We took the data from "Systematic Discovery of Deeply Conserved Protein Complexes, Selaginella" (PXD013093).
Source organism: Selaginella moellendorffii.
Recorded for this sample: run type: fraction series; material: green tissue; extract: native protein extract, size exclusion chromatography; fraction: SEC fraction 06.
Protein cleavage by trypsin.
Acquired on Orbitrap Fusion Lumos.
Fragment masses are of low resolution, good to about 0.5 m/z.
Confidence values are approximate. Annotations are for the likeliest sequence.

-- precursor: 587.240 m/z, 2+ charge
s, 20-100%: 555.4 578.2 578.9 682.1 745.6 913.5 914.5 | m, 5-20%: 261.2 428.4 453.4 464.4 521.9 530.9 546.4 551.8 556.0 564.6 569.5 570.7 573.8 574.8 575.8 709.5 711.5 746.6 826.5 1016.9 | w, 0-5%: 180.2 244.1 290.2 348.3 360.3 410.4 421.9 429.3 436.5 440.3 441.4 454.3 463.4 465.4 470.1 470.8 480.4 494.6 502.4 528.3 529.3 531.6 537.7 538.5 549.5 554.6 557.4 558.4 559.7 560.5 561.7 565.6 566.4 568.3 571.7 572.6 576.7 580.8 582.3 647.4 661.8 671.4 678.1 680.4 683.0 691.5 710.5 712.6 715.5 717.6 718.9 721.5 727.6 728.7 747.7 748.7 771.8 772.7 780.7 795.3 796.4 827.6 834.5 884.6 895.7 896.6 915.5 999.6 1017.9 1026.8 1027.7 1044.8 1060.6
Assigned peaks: 290.2 is y2 +DR, 453.4 is y3 +Y, 711.5 is y5 +EE, 826.5 is y6 +D, 913.5 is y7 +S, 1060.6 is y8 +M(ox), 530.9 is y8^2, 261.2 is b2 +LM(ox), 348.3 is b3 +S, 463.4 is b4 +D, 721.5 is b6 +EE, 884.6 is b7 +Y, 999.6 is b8 +D, 578.2 is parent-H2O^2, 454.3 is y3 13C, 712.6 is y5 13C, 827.6 is y6 13C, 914.5 is y7 13C
Hits:
1) LM(ox)SDEEYDR	99%
Elemental formula: C47H72N12O21S; Calculated mass: 1172.4656 Da; Neutral mass: 1172.465 Da; Residues whose order the peaks leave open: none